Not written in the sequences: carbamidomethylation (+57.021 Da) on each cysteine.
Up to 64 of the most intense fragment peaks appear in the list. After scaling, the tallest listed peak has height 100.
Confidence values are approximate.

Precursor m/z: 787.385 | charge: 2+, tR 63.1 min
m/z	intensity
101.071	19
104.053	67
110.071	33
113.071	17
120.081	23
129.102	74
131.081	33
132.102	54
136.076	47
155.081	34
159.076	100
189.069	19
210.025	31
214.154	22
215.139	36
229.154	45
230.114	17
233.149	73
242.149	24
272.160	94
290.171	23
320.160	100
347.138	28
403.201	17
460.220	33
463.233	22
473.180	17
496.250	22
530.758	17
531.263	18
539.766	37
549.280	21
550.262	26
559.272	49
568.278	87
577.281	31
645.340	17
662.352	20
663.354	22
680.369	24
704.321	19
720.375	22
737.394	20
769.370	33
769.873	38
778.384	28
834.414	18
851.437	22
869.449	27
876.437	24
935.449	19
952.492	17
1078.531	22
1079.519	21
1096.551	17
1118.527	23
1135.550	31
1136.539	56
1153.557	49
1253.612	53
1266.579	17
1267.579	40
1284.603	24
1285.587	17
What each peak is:
internal GT 159.076
y3-H2O 272.160
b13-H2O^2+ 568.278
y2 233.149
immonium M 104.053
b13-NH3 1136.539
y1 132.102
b13 1153.557
b14-NH3 1267.579
b12-H2O^2+ 539.766
y2-H2O 215.139
internal GT-CO 131.081
y5-H2O 460.220
immonium H 110.071
b13-H2O 1135.550
b13^2+ 577.281
internal GMGT 347.138
parent-H2O^2+ 778.384
b5-NH3 550.262
b2 242.149
b6 680.369
b14 1284.603
y3 290.171
b6-NH3 663.354
b7-NH3 720.375
b11-H2O^2+ 496.250
b4-NH3 463.233
b9 851.437
b12-H2O 1078.531
a2 214.154
b5-H2O 549.280
b12-NH3 1079.519
b7 737.394
b6-H2O 662.352
internal GM 189.069
a1 101.071
b10-NH3 935.449
b9-NH3 834.414
b14-H2O 1266.579
b10 952.492
b12 1096.551
y4-H2O 403.201
Proposed sequence: QLTHSLGGGTGSGMGTL (prob. 99%)
Chemical formula: C64H108N20O24S
Neutral mass: 1572.755 Da
Residues whose order the peaks leave open: Q1-L2, T3-L6, G11-S12

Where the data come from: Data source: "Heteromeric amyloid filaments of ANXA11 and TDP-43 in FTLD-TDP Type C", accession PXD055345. The biological material was derived from Homo sapiens. The sample: material: prefrontal cortex, sarkosyl-insoluble filament extract; clinical group: FTLD-TDP type C; extract: sarkosyl-insoluble, chymotrypsin digest; fraction: 1. For digestion, chymotrypsin was used. Note that the data were acquired on Q Exactive Plus with HCD fragmentation.